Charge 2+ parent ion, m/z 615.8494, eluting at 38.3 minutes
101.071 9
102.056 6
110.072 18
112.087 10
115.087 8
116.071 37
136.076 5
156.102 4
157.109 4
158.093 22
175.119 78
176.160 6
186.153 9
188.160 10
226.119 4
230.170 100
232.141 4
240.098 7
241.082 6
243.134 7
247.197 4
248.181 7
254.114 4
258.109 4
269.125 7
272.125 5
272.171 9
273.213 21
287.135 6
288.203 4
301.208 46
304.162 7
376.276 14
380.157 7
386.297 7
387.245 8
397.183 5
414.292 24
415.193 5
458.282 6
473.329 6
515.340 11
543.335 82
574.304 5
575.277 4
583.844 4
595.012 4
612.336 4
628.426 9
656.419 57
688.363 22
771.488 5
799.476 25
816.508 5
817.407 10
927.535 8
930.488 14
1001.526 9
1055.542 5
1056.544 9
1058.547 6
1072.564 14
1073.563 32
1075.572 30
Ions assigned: 175.119: y1 +R, 304.162: y2 +E, 575.277: y4 +E(me)Q, 688.363: y5 +L, 817.407: y6 +E, 930.488: y7 +L, 301.208: b1 +(tmt)-A, 414.292: b2 +L, 543.335: b3 +E, 656.419: b4 +L, 799.476: b5 +E(me), 927.535: b6 +Q, 157.109: y1-H2O, 158.093: y1-NH3, 287.135: y2-NH3, 415.193: y3-NH3, 273.213: a1, 386.297: a2, 515.340: a3, 628.426: a4, 240.098: int(QE-H2O), 243.134: int(LE), 254.114: int(E(me)Q-H2O), 258.109: int(QE), 272.125: int(E(me)Q), 101.071: imm. Q, 102.056: imm. E, 112.087: imm. R-NH3, 230.170: intact tag
Rank 1: (tmt)-ALELE(me)QER, probability 0.90
Mods: a TMT 6/10/11-plex tag on the N-terminus and methylation on E5; Cleavages seen: 7 of 7; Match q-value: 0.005; Order taken from the database: none

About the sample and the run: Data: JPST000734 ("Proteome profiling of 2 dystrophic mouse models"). Sample origin: Mus musculus. Conditions of this sample: strain: C57BL/6 background; material: tibialis anterior muscle; health: mixed: healthy and Duchenne muscular dystrophy models; time: 16 weeks of age; multiplexed genotypes: wild type, mdx, mdx52 (3 mice each); fraction: IEF fraction 52. enzyme=trypsin. Instrument used: Q Exactive. Fragmentation used: HCD.